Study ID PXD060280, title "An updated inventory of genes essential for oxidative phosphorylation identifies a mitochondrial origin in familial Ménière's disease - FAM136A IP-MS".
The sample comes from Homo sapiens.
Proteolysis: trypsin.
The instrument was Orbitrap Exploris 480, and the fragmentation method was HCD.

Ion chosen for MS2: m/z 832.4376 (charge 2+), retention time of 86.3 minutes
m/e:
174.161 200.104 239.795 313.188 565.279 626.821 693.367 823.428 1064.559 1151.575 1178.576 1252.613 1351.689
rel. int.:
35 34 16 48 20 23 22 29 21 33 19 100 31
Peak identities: b2 at 200.104, b3 at 313.188, y4 at 565.279, y10^2 at 626.821, y5 at 693.367, p-18^2 at 823.428, y9 at 1151.575, y10 at 1252.613, y11 at 1351.689
Likeliest peptide: QALVTSELEKFQDR
Reliability: 90%
Chemical formula: C72H118N20O25 | Monoisotopic mass: 1662.8577 Da | Explained intensity: 79% | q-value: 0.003 | Species: Homo sapiens | Neutral mass: 1662.861 Da | Termini: one end was not made by the enzyme